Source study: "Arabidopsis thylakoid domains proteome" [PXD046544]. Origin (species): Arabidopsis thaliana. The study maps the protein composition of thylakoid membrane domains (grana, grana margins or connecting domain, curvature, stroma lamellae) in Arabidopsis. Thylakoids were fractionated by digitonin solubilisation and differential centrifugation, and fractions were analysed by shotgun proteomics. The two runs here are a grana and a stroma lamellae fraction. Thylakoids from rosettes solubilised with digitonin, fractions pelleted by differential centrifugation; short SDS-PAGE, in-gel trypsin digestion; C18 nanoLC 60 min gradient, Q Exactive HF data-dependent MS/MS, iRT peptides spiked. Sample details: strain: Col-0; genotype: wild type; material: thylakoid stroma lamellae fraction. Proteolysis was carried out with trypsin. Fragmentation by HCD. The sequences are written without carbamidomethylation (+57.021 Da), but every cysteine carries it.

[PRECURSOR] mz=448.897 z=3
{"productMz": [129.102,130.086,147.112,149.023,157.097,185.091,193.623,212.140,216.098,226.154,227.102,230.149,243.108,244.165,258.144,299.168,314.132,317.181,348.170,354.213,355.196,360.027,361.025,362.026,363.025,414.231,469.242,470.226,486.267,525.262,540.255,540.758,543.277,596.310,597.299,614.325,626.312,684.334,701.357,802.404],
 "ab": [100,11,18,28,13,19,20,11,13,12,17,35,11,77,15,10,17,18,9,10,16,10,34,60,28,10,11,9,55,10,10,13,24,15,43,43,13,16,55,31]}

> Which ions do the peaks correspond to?
147.11 y1 +K; 244.17 y2 +P; 486.27 y4 +NQ; 614.33 y5 +Q; 701.36 y6 +S; 802.40 y7 +T; 230.15 b2 +TK; 317.18 b3 +S; 414.23 b4 +P; 543.28 b5 +E; 129.10 y1-18; 130.09 y1-17; 226.15 y2-18; 354.21 y3-18; 355.20 y3-17; 469.24 y4-17; 597.30 y5-17; 684.33 y6-17; 212.14 b2-18; 299.17 b3-18; 525.26 b5-18; 626.31 b6-18; 157.10 int. SP-28; 185.09 int. SP; 216.10 int. SQ; 227.10 int. PE; 243.11 int. QN; 314.13 int. SPE

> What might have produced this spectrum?
1. TKSPETSQNQPK (99%)